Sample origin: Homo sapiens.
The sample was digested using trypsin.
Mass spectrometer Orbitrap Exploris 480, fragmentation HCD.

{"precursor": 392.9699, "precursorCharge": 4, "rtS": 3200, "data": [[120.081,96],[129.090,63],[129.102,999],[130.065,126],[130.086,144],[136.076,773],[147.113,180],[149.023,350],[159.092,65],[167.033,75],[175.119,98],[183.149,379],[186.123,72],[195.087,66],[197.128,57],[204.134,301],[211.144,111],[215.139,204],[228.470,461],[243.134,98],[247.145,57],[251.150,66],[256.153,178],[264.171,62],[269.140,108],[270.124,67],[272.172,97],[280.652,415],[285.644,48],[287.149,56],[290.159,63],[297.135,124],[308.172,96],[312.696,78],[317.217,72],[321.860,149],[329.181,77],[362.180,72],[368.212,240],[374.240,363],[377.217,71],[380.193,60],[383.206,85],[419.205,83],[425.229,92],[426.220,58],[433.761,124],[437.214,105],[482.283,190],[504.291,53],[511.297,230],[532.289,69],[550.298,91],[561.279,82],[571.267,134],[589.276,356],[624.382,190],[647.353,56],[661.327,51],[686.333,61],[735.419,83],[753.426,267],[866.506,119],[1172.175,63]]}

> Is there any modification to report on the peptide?
None.

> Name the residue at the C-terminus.
Lysine, i.e. K.

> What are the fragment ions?
- y1-H2O, 129.102
- imm(Y), 136.076
- int(PI-CO), 183.149
- y4, 374.240
- b4-NH3, 589.276
- y2, 204.134
- y7, 753.426
- y7-H2O^2+, 368.212
- y5, 511.297
- int(IE-CO), 215.139
- y9^2+, 482.283
- y6, 624.382
- y1, 147.113
- y5^2+, 256.153
- y9^3+, 321.860
- y1-NH3, 130.086
- b2-H2O, 297.135
- y8^2+, 433.761
- y8, 866.506
- int(PI), 211.144
- int(ELHG), 437.214
- int(IE), 243.134
- int(LHG), 308.172
- b3-H2O, 425.229
- y7-H2O, 735.419
- y6^2+, 312.696
- y2-H2O, 186.123
- int(ELH-H2O), 362.180
- y3, 317.217
- y7^2+, 377.217
- int(LH), 251.150
- int(HG), 195.087
- imm(W), 159.092
- b5-NH3, 686.333
- int(ELH), 380.193
- a2, 287.149
- int(PIELHG), 647.353

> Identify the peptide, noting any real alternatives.
QWKYPIELHGIGK
Chance of being right: 99%
Could also be: none in contention

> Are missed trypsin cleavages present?
1, namely after K3.

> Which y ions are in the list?
y1, y2, y3, y4, y5, y6, y7, y8 and y9.

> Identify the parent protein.
Methyl-CpG-binding domain protein 4 (MBD4, O95243), residues 527 to 539.

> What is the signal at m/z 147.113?
m/z: 147.113 | Ion: y1 | Description: the last residue (K), charge 1+